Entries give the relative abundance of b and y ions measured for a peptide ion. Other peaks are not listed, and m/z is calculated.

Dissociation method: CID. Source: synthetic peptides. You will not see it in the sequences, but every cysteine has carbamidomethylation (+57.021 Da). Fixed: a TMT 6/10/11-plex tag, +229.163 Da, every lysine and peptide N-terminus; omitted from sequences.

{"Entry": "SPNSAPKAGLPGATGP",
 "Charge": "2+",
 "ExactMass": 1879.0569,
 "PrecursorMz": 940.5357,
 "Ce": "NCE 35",
 "data": [[317.20, 10, "b1"], [499.25, 43, "y6"], [528.30, 4, "b3"], [606.36, 8, "b8²⁺"], [612.34, 4, "y7"], [615.33, 10, "b4"], [634.87, 30, "b9²⁺"], [669.36, 4, "y8"], [676.89, 40, "y13²⁺"], [686.37, 27, "b5"], [691.41, 100, "b10²⁺"], [739.94, 5, "b11²⁺"], [740.39, 2, "y9"], [768.45, 30, "b12²⁺"], [782.44, 17, "y15²⁺"], [783.42, 3, "b6"], [803.97, 80, "b13²⁺"], [854.49, 85, "b14²⁺"], [883.00, 72, "b15²⁺"], [1097.65, 3, "y10"], [1140.68, 10, "b7"], [1194.70, 45, "y11"], [1211.71, 16, "b8"], [1265.74, 7, "y12"], [1268.74, 14, "b9"], [1352.77, 7, "y13"], [1381.82, 86, "b10"], [1466.82, 2, "y14"], [1563.87, 20, "y15"], [1606.93, 2, "b13"]]}

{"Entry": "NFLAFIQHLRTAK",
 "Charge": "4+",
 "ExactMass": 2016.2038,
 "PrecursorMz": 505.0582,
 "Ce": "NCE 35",
 "data": [[376.28, 50, "y1"], [409.28, 25, "y5²⁺"], [448.28, 75, "y9³⁺"], [471.96, 50, "y10³⁺"], [477.81, 75, "y6²⁺"], [491.28, 75, "b2"], [541.84, 75, "y7²⁺"], [598.38, 100, "y8²⁺"], [600.84, 75, "b8²⁺"], [604.37, 25, "b3"], [671.91, 75, "y9²⁺"], [675.40, 50, "b4"], [707.43, 75, "y10²⁺"], [822.47, 25, "b5"]]}

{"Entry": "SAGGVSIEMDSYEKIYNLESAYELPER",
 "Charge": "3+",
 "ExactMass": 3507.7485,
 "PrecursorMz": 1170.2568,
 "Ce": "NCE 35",
 "data": [[388.24, 4, "b2"], [401.21, 11, "y3"], [445.26, 7, "b3"], [502.28, 11, "b4"], [514.30, 28, "y4"], [547.26, 2, "y9²⁺"], [601.35, 19, "b5"], [603.80, 2, "y10²⁺"], [643.34, 4, "y5"], [660.83, 4, "y11²⁺"], [688.38, 14, "b6"], [801.47, 11, "b7"], [806.40, 11, "y6"], [877.44, 9, "y7"], [930.51, 23, "b8"], [956.99, 42, "b14²⁺"], [964.47, 39, "y8"], [977.53, 49, "y14²⁺"], [1013.53, 58, "b15²⁺"], [1042.05, 12, "y15²⁺"], [1061.55, 12, "b9"], [1093.52, 25, "y9"], [1095.06, 30, "b16²⁺"], [1123.58, 14, "y16²⁺"], [1152.09, 58, "b17²⁺"], [1176.58, 44, "b10"], [1206.60, 16, "y10"], [1208.63, 14, "b18²⁺"], [1224.61, 7, "y18²⁺"], [1263.61, 12, "b11"], [1273.15, 40, "b19²⁺"], [1290.13, 23, "y19²⁺"], [1316.66, 16, "b20²⁺"], [1320.64, 23, "y11"], [1352.18, 7, "b21²⁺"], [1354.65, 9, "y20²⁺"], [1411.19, 5, "y21²⁺"], [1426.67, 4, "b12"], [1433.71, 21, "b22²⁺"], [1454.71, 37, "y22²⁺"], [1483.71, 53, "y12"], [1498.24, 100, "b23²⁺"], [1504.24, 5, "y23²⁺"], [1532.75, 16, "y24²⁺"], [1554.78, 23, "b24²⁺"], [1555.71, 68, "b13"], [1561.27, 25, "y25²⁺"], [1596.79, 32, "y13"], [1603.30, 2, "b25²⁺"], [1667.83, 19, "b26²⁺"], [1912.97, 2, "b14"], [1954.05, 4, "y14"]]}

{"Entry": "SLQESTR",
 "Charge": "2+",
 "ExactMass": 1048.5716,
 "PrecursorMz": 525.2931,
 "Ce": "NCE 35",
 "data": [[175.12, 28, "y1"], [246.62, 3, "y4²⁺"], [276.17, 8, "y2"], [310.65, 6, "y5²⁺"], [317.20, 13, "b1"], [363.20, 69, "y3"], [367.20, 3, "y6²⁺"], [430.29, 30, "b2"], [492.24, 28, "y4"], [558.34, 36, "b3"], [620.30, 12, "y5"], [687.39, 100, "b4"], [733.38, 17, "y6"], [774.42, 34, "b5"], [875.47, 41, "b6"]]}

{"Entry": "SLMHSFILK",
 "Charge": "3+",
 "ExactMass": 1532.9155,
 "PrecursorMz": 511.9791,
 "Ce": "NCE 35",
 "data": [[301.73, 2, "y3²⁺"], [349.70, 37, "b4²⁺"], [375.26, 3, "y4²⁺"], [376.28, 52, "y1"], [393.21, 79, "b5²⁺"], [418.78, 2, "y5²⁺"], [466.75, 54, "b6²⁺"], [487.31, 7, "y6²⁺"], [489.36, 100, "y2"], [523.29, 69, "b7²⁺"], [561.33, 14, "b3"], [579.83, 39, "b8²⁺"], [602.44, 62, "y3"], [698.39, 12, "b4"], [749.51, 50, "y4"], [785.42, 2, "b5"], [836.54, 11, "y5"], [932.49, 1, "b6"]]}